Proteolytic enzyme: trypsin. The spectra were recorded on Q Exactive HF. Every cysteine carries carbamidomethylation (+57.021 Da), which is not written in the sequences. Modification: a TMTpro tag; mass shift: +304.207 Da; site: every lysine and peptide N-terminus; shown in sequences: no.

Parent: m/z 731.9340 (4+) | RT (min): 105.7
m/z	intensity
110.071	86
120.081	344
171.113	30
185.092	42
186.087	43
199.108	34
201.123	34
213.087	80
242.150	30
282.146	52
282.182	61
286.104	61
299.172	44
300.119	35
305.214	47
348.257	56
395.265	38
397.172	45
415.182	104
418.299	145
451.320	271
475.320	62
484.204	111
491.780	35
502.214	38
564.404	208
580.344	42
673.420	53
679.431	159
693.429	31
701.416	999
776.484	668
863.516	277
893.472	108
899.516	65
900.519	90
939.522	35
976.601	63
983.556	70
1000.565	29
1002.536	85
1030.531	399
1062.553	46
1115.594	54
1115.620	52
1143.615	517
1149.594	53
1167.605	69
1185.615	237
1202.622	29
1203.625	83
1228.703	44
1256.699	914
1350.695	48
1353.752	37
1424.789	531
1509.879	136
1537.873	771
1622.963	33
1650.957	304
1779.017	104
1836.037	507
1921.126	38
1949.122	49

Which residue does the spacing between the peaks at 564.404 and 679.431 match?
Delta = 115.027; match: aspartate (D) (residue mass 115.027).

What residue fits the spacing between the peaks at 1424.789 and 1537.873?
Observed difference: 113.084. Matching residue: leucine or isoleucine (L/I). Residue mass: 113.084.

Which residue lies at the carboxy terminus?
Lysine (K).

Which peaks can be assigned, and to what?
451.320 y1, 564.404 y2, 679.431 y3, 776.484 y4, 863.516 y5, 976.601 y6, 893.472 b5, 1030.531 b6, 1143.615 b7, 1256.699 b8, 1353.752 b9, 1424.789 b10, 1537.873 b11, 1650.957 b12, 1779.017 b13, 1836.037 b14, 1949.122 b15, 1228.703 b20-H2O^2, 1002.536 a6, 1115.620 a7, 1509.879 a11, 1622.963 a12, 1921.126 a15, 171.113 internal-GL, 185.092 internal-SP, 186.087 internal-QG, 201.123 internal-LS, 213.087 internal-PD, 242.150 internal-LQ, 282.182 internal-IPA, 299.172 internal-LQG, 300.119 internal-SPD, 395.265 internal-IIPA, 580.344 internal-PALLQG, 110.071 Imm-H, 305.214 whole tag

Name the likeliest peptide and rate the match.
{"SLLDCHIIPALLQGLLSPDLK": "95%"}

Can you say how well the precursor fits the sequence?
Error in ppm: +0.1 (calculated m/z 731.9339).